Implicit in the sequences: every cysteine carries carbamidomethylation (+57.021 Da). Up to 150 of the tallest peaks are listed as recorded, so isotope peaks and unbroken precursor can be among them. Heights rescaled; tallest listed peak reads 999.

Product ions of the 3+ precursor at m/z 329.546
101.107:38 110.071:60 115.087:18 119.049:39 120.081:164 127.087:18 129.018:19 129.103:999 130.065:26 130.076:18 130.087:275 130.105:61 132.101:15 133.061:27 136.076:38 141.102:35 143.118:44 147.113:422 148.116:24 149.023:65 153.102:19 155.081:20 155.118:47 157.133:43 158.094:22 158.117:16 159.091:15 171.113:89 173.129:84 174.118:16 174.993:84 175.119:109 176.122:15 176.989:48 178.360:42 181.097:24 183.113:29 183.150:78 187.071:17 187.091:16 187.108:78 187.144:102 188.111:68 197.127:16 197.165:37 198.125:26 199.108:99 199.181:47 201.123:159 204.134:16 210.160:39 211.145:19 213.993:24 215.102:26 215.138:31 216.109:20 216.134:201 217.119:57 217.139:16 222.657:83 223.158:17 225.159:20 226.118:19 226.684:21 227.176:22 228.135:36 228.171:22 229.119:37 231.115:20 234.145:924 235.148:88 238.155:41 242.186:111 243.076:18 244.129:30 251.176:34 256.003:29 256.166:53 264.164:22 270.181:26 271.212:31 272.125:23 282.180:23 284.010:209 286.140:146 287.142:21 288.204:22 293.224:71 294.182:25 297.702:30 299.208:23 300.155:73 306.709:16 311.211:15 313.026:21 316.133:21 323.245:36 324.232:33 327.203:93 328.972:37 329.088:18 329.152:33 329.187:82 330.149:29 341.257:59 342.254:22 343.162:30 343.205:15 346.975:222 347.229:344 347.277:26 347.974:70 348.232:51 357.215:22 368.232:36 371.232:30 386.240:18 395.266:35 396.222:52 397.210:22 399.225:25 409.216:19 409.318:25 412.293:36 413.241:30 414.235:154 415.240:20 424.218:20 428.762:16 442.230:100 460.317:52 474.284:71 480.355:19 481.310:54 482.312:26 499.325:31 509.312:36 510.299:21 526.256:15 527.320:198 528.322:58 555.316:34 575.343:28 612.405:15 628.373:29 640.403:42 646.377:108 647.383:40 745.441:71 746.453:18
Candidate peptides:
1. IKVADLLSK - firm
Modifications: none | Theoretical neutral mass: 985.6172 Da | Bonds covered: 7 of 8 | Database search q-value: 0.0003 | Protein: Chromosomal replication initiator protein DnaA (dnaA, Q9KVX6) | Taxon: Vibrio cholerae | Order not fixed by the main ion series: I1-K2
Ions assigned: immonium K 101.107, y(1)-18 129.103, y(1)-17 130.087, y(1) 147.113, y(1)+i 148.116, y(3)^2 174.118, y(2)-18 216.134, y(2)-17 217.119, y(2)-18+i 217.139, b(2)-17 225.159, y(2) 234.145, y(2)+i 235.148, b(2) 242.186, b(5)^2 264.164, int VAD 286.140, int VAD+i 287.142, int KVA 299.208, int ADL 300.155, b(3)-18 323.245, b(3)-17 324.232, b(3) 341.257, y(3) 347.229, y(3)+i 348.232, b(4)-17 395.266, int VADL 399.225, b(4) 412.293, int ADLL 413.241, int KVAD 414.235, int KVAD+i 415.240, y(8)-17^2 428.762, y(4) 460.317, a(5) 499.325, b(5)-18 509.312, b(5) 527.320, b(5)+i 528.322, y(5) 575.343, a(6) 612.405, y(6)-18 628.373, b(6) 640.403, y(6) 646.377, y(6)+i 647.383, y(7) 745.441

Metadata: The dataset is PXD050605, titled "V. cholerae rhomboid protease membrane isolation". The sample was taken from Vibrio cholerae O1 biovar El Tor str. N16961. Experimental condition: strain: N16961; material: membrane fraction; fraction: gel band 10. Enzymatic digestion was performed using trypsin. Spectra from Orbitrap Fusion Lumos.